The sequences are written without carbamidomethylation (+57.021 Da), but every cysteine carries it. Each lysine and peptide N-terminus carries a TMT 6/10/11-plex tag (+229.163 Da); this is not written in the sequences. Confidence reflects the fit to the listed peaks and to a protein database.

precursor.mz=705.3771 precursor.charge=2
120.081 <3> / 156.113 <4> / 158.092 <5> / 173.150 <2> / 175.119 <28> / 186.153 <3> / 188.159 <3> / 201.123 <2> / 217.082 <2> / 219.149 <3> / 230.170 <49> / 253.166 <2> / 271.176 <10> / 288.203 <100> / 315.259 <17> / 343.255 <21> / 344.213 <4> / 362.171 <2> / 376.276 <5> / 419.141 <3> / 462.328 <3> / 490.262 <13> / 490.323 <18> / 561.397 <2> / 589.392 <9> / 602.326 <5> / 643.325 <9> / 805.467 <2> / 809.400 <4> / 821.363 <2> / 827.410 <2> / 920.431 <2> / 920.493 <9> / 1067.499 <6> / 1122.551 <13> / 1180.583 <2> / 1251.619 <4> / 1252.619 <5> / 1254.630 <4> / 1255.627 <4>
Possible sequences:
- IFVDTDSDIR (99%)
Chemical formula: C59[13C]4H101N14[15N]O21
Ion assignments:
  120.08 immonium F
  158.09 y1-NH3
  175.12 y1
  217.08 DT internal
  230.17 intact tag
  271.18 y2-NH3
  288.20 y2
  315.26 a1
  343.26 b1
  362.17 FVD internal
  419.14 DTDS internal
  462.33 a2
  490.26 y4
  490.32 b2
  561.40 a3
  589.39 b3
  805.47 b5
  821.36 y7
  920.43 y8
  920.49 b6
  1067.50 y9
  1122.55 b8

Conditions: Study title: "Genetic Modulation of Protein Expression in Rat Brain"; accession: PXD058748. Source organism: Rattus norvegicus. The proteins were cleaved with trypsin. Tandem mass spectra were obtained on Orbitrap Fusion by means of HCD fragmentation.